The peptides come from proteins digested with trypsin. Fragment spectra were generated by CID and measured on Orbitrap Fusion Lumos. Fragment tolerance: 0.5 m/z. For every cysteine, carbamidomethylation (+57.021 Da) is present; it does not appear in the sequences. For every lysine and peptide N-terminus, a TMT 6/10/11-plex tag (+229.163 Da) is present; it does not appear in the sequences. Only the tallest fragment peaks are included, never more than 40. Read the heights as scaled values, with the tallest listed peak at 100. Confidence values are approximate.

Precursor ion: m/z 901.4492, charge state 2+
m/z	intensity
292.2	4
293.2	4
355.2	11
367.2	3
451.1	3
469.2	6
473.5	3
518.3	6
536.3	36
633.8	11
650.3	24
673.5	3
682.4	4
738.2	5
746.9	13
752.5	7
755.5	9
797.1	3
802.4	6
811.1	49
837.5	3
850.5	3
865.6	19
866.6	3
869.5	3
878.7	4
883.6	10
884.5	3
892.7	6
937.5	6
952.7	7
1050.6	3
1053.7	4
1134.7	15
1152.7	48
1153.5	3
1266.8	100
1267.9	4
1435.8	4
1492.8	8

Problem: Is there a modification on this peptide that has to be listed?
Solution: No modification to report.

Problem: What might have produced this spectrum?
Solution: {"HGAGAEISTVNPEQY": "confident"}

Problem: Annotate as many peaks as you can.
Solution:
536.3: y4
650.3: y5
850.5: y7
937.5: y8
1050.6: y9
1435.8: y14
367.2: b1
752.5: b6
865.6: b7
952.7: b8
1053.7: b9
1152.7: b10
1266.8: b11
633.8: b11^2
682.4: b12^2
1492.8: b13
746.9: b13^2
811.1: b14^2
292.2: y2-H2O
518.3: y4-H2O
1134.7: b10-H2O
837.5: a7
892.7: p-H2O^2
866.6: b7 13C
1153.5: b10 13C
1267.9: b11 13C

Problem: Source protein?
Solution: Phosphatidylinositol 5-phosphate 4-kinase type-2 alpha (PIP4K2A, P48426), residues 379 to 393 (other genes whose proteins hold it: 1).

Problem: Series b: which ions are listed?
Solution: b1, b6, b7, b8, b9, b10, b11, b12, b13 and b14.